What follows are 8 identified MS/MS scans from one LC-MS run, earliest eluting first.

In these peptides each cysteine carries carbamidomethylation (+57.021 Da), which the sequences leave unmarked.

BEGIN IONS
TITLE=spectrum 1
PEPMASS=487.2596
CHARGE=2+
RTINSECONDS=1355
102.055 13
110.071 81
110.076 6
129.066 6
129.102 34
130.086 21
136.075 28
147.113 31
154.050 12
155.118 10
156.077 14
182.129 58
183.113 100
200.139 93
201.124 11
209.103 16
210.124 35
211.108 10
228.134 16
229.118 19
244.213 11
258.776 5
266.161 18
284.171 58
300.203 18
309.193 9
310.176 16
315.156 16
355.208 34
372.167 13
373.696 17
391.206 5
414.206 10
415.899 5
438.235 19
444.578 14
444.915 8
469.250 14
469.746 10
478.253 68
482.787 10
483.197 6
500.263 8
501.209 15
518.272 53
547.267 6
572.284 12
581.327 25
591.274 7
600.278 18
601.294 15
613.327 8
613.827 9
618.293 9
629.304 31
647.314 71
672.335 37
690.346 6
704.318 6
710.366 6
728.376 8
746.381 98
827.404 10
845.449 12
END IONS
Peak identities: 147.113 -> y1 +K; 284.171 -> y2 +H; 355.208 -> y3 +A; 518.272 -> y4 +Y; 647.314 -> y5 +E; 746.381 -> y6 +V; 373.696 -> y6 2+; 845.449 -> y7 +V; 228.134 -> b2 +QV; 690.346 -> b6; 827.404 -> b7 +H; 414.206 -> b7 2+; 129.102 -> y1-H2O; 130.086 -> y1-NH3; 266.161 -> y2-H2O; 500.263 -> y4-H2O; 629.304 -> y5-H2O; 315.156 -> y5-H2O 2+; 728.376 -> y6-H2O; 210.124 -> b2-H2O; 211.108 -> b2-NH3; 309.193 -> b3-H2O; 310.176 -> b3-NH3; 438.235 -> b4-H2O; 601.294 -> b5-H2O; 672.335 -> b6-H2O; 200.139 -> a2; 478.253 -> parent-H2O 2+; 201.124 -> int. VE-CO; 209.103 -> int. AH; 229.118 -> int. VE; 372.167 -> int. YAH; 501.209 -> int. EYAH; 102.055 -> Imm-E; 110.071 -> Imm-H; 136.075 -> Imm-Y
Best candidate: QVVEYAHK (confidence 99%)

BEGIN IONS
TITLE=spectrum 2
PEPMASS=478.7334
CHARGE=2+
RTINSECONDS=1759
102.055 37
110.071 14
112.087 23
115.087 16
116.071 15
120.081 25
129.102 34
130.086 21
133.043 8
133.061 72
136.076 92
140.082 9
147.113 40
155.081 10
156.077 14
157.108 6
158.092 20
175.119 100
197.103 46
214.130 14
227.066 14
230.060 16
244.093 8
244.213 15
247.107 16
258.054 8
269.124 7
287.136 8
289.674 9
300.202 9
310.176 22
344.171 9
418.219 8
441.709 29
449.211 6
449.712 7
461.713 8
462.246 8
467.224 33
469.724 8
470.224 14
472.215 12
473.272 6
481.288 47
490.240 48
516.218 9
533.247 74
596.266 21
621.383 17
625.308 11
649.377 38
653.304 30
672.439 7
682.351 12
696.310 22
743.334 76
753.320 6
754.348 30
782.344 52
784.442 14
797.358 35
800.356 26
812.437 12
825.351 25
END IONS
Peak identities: 175.119 -> y1 +R; 467.224 -> y3 +YE; 596.266 -> y4 +E; 743.334 -> y5 +F; 214.130 -> b2 +GR; 490.240 -> b4 +FE; 653.304 -> b5 +Y; 782.344 -> b6 +E; 157.108 -> y1-H2O; 158.092 -> y1-NH3; 287.136 -> y2-NH3; 449.211 -> y3-H2O; 441.709 -> y6-NH3 2+; 197.103 -> b2-NH3; 344.171 -> b3-NH3; 462.246 -> a4; 625.308 -> a5; 754.348 -> a6; 469.724 -> parent-H2O 2+; 470.224 -> parent-NH3 2+; 102.055 -> Imm-E; 112.087 -> Imm-R-NH3; 120.081 -> Imm-F; 136.076 -> Imm-Y
Best candidate: GRFEYER (confidence 99%)

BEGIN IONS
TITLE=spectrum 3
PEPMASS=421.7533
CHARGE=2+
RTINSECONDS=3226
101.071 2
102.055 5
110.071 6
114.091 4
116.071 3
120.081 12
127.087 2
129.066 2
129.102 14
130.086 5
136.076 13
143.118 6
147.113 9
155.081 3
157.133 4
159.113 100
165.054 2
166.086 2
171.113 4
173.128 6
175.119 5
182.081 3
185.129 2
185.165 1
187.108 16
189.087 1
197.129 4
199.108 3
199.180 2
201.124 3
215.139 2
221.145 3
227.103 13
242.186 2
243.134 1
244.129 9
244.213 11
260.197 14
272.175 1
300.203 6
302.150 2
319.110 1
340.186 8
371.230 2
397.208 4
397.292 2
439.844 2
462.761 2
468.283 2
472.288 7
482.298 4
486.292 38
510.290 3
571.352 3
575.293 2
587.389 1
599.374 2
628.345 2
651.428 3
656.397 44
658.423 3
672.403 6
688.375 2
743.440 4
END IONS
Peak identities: 147.113 -> y1 +K; 260.197 -> y2 +L; 486.292 -> y4 +PE; 599.374 -> y5 +L; 656.397 -> y6 +G; 187.108 -> b2 +SV; 244.129 -> b3 +G; 129.102 -> y1-H2O; 130.086 -> y1-NH3; 242.186 -> y2-H2O; 371.230 -> y3-H2O; 468.283 -> y4-H2O; 159.113 -> a2; 143.118 -> int. GL-CO; 171.113 -> int. GL; 199.108 -> int. PE-CO; 215.139 -> int. EL-CO; 227.103 -> int. PE; 243.134 -> int. EL; 340.186 -> int. LPE; 397.208 -> int. GLPE; 102.055 -> Imm-E
Best candidate: SVGLPELK (confidence 99%)

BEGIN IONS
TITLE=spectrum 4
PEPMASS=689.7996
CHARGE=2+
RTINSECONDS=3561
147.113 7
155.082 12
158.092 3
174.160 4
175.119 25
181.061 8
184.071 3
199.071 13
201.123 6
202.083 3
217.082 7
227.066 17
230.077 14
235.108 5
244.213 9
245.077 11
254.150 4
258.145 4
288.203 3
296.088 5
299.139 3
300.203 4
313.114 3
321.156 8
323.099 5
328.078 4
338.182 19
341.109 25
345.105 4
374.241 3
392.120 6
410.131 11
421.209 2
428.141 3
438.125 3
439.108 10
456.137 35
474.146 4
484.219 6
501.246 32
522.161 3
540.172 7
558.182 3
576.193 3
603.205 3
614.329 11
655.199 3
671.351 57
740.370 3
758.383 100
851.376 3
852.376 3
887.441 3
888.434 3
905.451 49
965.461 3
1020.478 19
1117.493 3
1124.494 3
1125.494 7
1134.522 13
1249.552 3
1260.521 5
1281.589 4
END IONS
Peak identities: 175.119 -> y1 +R; 338.182 -> y2 +Y; 501.246 -> y3 +Y; 614.329 -> y4 +L; 671.351 -> y5 +G; 758.383 -> y6 +S; 905.451 -> y7 +F; 1020.478 -> y8 +D; 1134.522 -> y9 +N; 1249.552 -> y10 +D; 245.077 -> b2 +ED; 474.146 -> b4 +ND; 158.092 -> y1-NH3; 321.156 -> y2-NH3; 484.219 -> y3-NH3; 740.370 -> y6-H2O; 887.441 -> y7-H2O; 1117.493 -> y9-NH3; 227.066 -> b2-H2O; 341.109 -> b3-H2O; 456.137 -> b4-H2O; 603.205 -> b5-H2O; 217.082 -> a2; 202.083 -> int. DN-CO; 230.077 -> int. DN; 235.108 -> int. FS; 258.145 -> int. SGL; 345.105 -> int. DND; 421.209 -> int. SGLY
Best candidate: EDNDFSGLYYR (confidence 99%)

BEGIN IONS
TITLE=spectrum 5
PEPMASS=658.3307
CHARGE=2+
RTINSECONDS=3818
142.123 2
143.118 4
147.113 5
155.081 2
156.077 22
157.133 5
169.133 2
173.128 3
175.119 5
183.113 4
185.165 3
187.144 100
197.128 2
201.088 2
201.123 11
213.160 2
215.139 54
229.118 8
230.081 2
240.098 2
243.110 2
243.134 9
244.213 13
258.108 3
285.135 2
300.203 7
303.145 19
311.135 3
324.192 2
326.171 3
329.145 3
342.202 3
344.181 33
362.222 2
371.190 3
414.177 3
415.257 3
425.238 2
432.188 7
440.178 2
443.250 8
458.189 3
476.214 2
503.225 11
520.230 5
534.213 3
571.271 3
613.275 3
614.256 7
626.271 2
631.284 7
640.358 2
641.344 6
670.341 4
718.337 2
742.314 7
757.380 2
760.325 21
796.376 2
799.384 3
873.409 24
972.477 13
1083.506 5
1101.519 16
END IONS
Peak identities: 156.077 -> y1 +H; 303.145 -> y2 +F; 432.188 -> y3 +E; 503.225 -> y4 +A; 631.284 -> y5 +Q; 760.325 -> y6 +E; 873.409 -> y7 +I; 972.477 -> y8 +V; 1101.519 -> y9 +E; 215.139 -> b2 +TL; 344.181 -> b3 +E; 443.250 -> b4 +V; 285.135 -> y2-H2O; 414.177 -> y3-H2O; 613.275 -> y5-H2O; 614.256 -> y5-NH3; 742.314 -> y6-H2O; 1083.506 -> y9-H2O; 197.128 -> b2-H2O; 326.171 -> b3-H2O; 425.238 -> b4-H2O; 187.144 -> a2; 415.257 -> a4; 185.165 -> int. VI-CO; 201.088 -> int. AE; 201.123 -> int. EV-CO; 213.160 -> int. VI; 229.118 -> int. EV; 240.098 -> int. EQ-H2O; 243.134 -> int. LE; 258.108 -> int. EQ; 311.135 -> int. EQA-H2O; 324.192 -> int. LEV-H2O; 329.145 -> int. EQA; 342.202 -> int. LEV; 371.190 -> int. IEQ; 458.189 -> int. EQAE; 476.214 -> int. QAEF
Best candidate: TLEVIEQAEFH (confidence 99%)

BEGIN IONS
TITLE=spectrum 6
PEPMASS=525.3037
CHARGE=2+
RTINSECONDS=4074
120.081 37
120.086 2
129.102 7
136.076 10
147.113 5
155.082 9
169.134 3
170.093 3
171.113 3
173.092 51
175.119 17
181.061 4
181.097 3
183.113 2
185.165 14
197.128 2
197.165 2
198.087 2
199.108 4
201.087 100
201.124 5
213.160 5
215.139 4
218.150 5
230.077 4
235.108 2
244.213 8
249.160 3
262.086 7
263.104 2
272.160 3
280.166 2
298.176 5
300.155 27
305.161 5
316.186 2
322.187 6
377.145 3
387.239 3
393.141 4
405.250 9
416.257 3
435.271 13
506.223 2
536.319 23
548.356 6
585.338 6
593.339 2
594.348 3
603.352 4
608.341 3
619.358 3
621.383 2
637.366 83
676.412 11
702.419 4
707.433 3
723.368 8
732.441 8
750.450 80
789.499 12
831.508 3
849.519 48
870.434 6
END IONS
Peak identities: 175.119 -> y1 +R; 322.187 -> y2 +F; 435.271 -> y3 +I; 536.319 -> y4 +T; 637.366 -> y5 +T; 750.450 -> y6 +L; 849.519 -> y7 +V; 201.087 -> b2 +AE; 300.155 -> b3 +V; 305.161 -> y2-NH3; 619.358 -> y5-H2O; 732.441 -> y6-H2O; 831.508 -> y7-H2O; 416.257 -> y7-H2O 2+; 173.092 -> a2; 272.160 -> a3; 185.165 -> int. VL-CO; 197.128 -> int. LT-H2O; 213.160 -> int. VL; 215.139 -> int. LT; 298.176 -> int. LTT-H2O; 316.186 -> int. LTT; 120.081 -> Imm-F
Best candidate: AEVLTTIFR (confidence 99%)

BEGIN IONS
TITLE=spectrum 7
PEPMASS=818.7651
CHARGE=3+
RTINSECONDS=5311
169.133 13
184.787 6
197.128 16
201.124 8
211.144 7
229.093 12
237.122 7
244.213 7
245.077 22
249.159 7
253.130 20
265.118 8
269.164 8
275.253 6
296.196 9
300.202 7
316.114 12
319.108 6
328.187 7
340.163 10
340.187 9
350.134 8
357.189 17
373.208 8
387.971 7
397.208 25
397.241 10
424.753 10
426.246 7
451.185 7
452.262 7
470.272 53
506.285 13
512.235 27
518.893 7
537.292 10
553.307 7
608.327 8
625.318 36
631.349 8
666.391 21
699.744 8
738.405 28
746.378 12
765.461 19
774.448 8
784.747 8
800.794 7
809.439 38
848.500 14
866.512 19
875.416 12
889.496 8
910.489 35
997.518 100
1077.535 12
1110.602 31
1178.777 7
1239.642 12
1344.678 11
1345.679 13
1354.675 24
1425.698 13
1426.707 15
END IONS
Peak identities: 397.208 -> y3 +SYK; 512.235 -> y4 +D; 625.318 -> y5 +L; 738.405 -> y6 +I; 809.439 -> y7 +A; 910.489 -> y8 +T; 997.518 -> y9 +S; 1110.602 -> y10 +I; 1239.642 -> y11 +E; 1354.675 -> y12 +D; 1425.698 -> y13 +A; 229.093 -> b2 +NN; 357.189 -> b3 +K; 470.272 -> b4 +I; 666.391 -> b6 +PV; 765.461 -> b7 +V; 866.512 -> b8 +T; 608.327 -> b11 2+ +YAD; 1344.678 -> b12 +E; 340.163 -> b3-NH3; 452.262 -> b4-H2O; 848.500 -> b8-H2O; 424.753 -> b8-H2O 2+; 506.285 -> b9-H2O 2+; 169.133 -> int. PV-CO; 197.128 -> int. PV; 201.124 -> int. VT; 211.144 -> int. IP; 237.122 -> int. TY-CO; 245.077 -> int. DE; 265.118 -> int. TY; 296.196 -> int. PVV; 316.114 -> int. ADE; 350.134 -> int. YAD; 373.208 -> int. ISTA; 451.185 -> int. TYAD; 1345.679 -> b12 isotope; 1426.707 -> y13 isotope
Best candidate: NNKIPVVTYADEISTAILDSYK (confidence 99%)

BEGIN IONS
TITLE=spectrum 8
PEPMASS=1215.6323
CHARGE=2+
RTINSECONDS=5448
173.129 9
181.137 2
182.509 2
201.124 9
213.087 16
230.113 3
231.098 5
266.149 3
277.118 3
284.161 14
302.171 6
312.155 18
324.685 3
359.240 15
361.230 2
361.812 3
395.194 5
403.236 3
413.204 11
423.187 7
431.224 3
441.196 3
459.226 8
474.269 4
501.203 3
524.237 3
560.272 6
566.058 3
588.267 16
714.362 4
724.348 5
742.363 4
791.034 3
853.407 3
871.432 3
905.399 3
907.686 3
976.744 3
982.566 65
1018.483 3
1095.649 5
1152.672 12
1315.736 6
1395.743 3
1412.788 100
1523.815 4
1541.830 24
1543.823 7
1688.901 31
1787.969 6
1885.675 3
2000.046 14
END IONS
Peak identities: 359.240 -> y3 +ALR; 474.269 -> y4 +D; 982.566 -> y9; 1095.649 -> y10 +I; 1152.672 -> y11 +G; 1315.736 -> y12 +Y; 1412.788 -> y13 +P; 1541.830 -> y14 +E; 1688.901 -> y15 +F; 1787.969 -> y16 +V; 2000.046 -> y18 +PD; 201.124 -> b2 +SL; 302.171 -> b3 +T; 742.363 -> b7; 1523.815 -> y14-H2O; 284.161 -> b3-H2O; 413.204 -> b4-H2O; 724.348 -> b7-H2O; 173.129 -> a2; 714.362 -> a7; 213.087 -> int. PD; 231.098 -> int. TE; 277.118 -> int. FE; 312.155 -> int. PDV; 441.196 -> int. EPDV; 459.226 -> int. PDVF; 588.267 -> int. PDVFE
Best candidate: SLTEPDVFEPYGIPANILDALR (confidence 99%)

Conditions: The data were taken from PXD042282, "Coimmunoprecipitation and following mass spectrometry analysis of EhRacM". Material from Entamoeba histolytica HM-1:IMSS was analysed. Conditions of this sample: strain: HM-1:IMSS; material: trophozoites; genotype: HA-EhRacM overexpression; treatment: DSP crosslinking; medium: BIS medium; extract: anti-HA co-immunoprecipitation eluate. Proteins were cut into peptides with trypsin. For these measurements the instrument was Orbitrap Fusion Lumos.